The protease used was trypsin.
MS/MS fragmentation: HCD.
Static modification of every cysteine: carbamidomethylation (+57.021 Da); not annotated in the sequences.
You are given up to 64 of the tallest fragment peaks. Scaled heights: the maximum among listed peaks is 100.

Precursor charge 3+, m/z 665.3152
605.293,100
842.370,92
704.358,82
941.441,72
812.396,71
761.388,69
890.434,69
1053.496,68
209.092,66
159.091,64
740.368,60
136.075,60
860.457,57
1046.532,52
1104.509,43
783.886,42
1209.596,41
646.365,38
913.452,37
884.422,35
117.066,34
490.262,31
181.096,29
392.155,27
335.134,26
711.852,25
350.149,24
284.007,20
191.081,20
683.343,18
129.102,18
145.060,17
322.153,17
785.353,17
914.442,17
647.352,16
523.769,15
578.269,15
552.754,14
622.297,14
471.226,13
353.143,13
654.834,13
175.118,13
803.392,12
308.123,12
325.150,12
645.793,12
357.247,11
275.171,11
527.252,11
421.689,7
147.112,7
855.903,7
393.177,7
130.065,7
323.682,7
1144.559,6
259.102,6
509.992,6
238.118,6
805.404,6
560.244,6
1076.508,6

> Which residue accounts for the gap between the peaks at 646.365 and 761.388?
gap=115.023; residue=aspartate (D); residue mass=115.027

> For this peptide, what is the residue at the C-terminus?
Arginine, written R.

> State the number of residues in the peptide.
Residue count: 19.

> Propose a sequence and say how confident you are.
EPGSGSGGGVYWVDSQQKR (prob. 0.99)

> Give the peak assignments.
605.29: y9++; 812.40: y15++; 761.39: y6; 209.09: b2-H2O; 159.09: imm. W; 740.37: y13++; 136.08: imm. Y; 860.46: y7; 1046.53: y8; 783.89: y14++; 1209.60: y9; 646.37: y5; 884.42: y17++; 117.07: internal-GS-CO; 711.85: y12++; 350.15: internal-YW; 683.34: y11++; 145.06: internal-GS; 322.15: internal-YW-CO; 785.35: b10; 523.77: y8++; 622.30: y18+++; 353.14: b4-H2O; 654.83: y10++; 175.12: y1; 803.39: y15-H2O++; 855.90: y16++; 323.68: y5++; 259.10: internal-GSGG